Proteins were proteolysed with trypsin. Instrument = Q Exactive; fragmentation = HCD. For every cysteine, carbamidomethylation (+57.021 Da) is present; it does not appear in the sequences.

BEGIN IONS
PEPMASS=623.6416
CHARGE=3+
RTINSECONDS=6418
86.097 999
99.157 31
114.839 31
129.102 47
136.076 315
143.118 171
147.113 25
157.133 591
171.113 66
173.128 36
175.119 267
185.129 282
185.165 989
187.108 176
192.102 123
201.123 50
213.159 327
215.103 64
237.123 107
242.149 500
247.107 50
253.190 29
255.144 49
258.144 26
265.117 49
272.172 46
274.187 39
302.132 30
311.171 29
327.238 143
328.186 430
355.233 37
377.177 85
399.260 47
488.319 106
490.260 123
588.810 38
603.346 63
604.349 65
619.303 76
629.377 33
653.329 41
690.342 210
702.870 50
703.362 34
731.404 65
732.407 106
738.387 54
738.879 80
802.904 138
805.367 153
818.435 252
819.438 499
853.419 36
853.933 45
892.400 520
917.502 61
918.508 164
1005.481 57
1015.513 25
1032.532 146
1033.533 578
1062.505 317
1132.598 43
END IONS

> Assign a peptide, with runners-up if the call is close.
YTEAVEQFRESIGSPR
Confidence: high, 99%
Alternatives: none close

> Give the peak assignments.
* 175.119 = y1
* 272.172 = y2
* 588.810 = y10²⁺
* 653.329 = y11²⁺
* 702.870 = y12²⁺
* 738.387 = y13²⁺
* 802.904 = y14²⁺
* 853.419 = y15²⁺
* 265.117 = b2
* 255.144 = y2-NH3
* 247.107 = b2-H2O
* 237.123 = a2
* 258.144 = int SIG
* 302.132 = int TEA
* 86.097 = imm L/I
* 136.076 = imm Y
Probable co-eluting peptide: ALGLSDAEISDR [z=2] - b2 185.129, b3 242.149, b4 355.233, y3 377.177, y4 490.260, y5 619.303, y6 690.342, y7 805.367, y8 892.400, y9 1005.481, y10 1062.505